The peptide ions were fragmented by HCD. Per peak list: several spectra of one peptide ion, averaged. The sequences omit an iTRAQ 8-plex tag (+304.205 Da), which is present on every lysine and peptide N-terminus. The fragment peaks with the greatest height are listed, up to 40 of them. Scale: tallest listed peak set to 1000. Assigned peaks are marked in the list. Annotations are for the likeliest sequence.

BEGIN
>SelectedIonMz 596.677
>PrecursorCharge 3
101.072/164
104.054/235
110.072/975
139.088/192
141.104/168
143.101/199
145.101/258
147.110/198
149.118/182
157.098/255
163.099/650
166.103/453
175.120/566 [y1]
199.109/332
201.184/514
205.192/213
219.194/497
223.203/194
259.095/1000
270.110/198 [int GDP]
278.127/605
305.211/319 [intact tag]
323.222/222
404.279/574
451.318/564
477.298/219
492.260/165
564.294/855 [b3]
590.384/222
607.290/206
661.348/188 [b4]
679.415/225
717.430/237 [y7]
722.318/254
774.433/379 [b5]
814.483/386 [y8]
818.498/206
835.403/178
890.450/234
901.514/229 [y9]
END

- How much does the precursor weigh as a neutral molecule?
  It is 1787.009 Da, since (m/z − 1.00728) × 3 gives that value.

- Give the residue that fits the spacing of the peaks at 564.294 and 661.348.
  The interval measures 97.054 and matches proline (P), residue mass 97.053.

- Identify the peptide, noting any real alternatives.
  SGDPLLSPSAVATLR
Assignment confidence: 99%